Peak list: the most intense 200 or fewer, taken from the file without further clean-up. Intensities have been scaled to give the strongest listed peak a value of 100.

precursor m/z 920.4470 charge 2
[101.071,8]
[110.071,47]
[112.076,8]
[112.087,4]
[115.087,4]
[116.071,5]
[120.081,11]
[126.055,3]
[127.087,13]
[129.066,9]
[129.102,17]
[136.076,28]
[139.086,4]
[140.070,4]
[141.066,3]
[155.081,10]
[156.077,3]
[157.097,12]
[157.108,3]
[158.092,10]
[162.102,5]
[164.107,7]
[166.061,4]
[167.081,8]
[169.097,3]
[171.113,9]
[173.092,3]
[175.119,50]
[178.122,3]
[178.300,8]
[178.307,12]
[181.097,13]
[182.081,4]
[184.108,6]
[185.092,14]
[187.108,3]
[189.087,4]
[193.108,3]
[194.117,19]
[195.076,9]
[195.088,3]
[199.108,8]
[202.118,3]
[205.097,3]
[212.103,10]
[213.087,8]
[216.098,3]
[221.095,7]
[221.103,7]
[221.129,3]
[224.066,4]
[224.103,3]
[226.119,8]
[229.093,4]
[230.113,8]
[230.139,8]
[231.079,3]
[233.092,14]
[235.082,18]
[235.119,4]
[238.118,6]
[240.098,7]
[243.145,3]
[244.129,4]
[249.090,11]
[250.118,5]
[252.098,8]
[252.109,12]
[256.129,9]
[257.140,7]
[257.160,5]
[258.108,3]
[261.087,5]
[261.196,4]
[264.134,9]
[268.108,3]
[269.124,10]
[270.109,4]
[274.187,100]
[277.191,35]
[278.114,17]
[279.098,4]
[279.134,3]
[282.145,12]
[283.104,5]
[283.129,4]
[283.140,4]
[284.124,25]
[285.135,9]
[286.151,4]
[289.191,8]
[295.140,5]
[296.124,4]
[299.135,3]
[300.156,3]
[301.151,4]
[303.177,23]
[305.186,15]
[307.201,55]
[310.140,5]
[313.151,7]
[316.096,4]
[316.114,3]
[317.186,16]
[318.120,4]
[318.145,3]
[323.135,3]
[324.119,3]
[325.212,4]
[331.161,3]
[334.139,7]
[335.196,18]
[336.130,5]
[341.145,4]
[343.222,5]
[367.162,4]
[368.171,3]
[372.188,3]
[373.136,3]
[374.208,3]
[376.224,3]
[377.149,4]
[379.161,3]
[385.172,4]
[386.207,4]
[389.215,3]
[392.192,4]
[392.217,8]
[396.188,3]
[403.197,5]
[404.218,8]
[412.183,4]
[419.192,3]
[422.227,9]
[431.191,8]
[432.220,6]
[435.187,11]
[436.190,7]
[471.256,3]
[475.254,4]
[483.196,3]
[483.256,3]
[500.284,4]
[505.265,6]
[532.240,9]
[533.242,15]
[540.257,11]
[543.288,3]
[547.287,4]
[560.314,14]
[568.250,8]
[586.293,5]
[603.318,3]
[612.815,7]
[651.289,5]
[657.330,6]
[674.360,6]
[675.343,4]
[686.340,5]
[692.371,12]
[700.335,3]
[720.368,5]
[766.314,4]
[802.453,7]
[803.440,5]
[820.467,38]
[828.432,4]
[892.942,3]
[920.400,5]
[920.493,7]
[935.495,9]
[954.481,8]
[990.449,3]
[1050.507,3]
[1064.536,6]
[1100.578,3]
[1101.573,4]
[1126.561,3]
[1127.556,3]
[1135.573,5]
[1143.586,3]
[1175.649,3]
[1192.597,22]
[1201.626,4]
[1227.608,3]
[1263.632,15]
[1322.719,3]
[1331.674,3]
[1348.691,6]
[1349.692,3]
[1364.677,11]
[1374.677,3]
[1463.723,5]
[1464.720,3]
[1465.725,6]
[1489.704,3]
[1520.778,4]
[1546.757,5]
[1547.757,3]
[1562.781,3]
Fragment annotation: 175.119 [y_1], 274.187 [y_2], 389.215 [y_3], 692.371 [y_6], 820.467 [y_7], 935.495 [y_8], 1064.536 [y_9], 1135.573 [y_10], 1192.597 [y_11], 1263.632 [y_12], 1364.677 [y_13], 1465.725 [y_14], 1562.781 [y_15], 278.114 [b_2], 157.108 [y_1-H2O], 158.092 [y_1-NH3], 257.160 [y_2-NH3], 372.188 [y_3-NH3], 471.256 [y_4-NH3], 674.360 [y_6-H2O], 675.343 [y_6-NH3], 802.453 [y_7-H2O], 803.440 [y_7-NH3], 261.087 [b_2-NH3], 250.118 [a_2], 212.103 [internal TAG-H2O], 230.113 [internal TAG], 240.098 [internal GAE-H2O], 258.108 [internal GAE], 282.145 [internal PTT-H2O], 295.140 [internal NPT-H2O], 300.156 [internal PTT], 301.151 [internal DKG], 313.151 [internal NPT], 316.114 [internal AED], 331.161 [internal TTAG], 373.136 [internal GAED], 419.192 [internal GFVD], 112.087 [immonium R-NH3], 120.081 [immonium F], 136.076 [immonium Y]
Best candidate: YNPTTAGAEDKGFVDVR
P(correct): 99%
Alternative assignments: nothing close
Modified residues: none | Elemental formula: C80H122N22O28 | Calculated monoisotopic mass: 1838.8799 Da | Cleavages seen: 13 of 16 | Taxon: Scylla paramamosain | Precursor neutral mass: 1838.879 Da

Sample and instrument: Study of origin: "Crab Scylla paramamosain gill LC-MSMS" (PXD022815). Sampled organism(s): Scylla paramamosain. Protein digestion was performed with trypsin. Fragmentation: HCD; instrument: Orbitrap Fusion Lumos.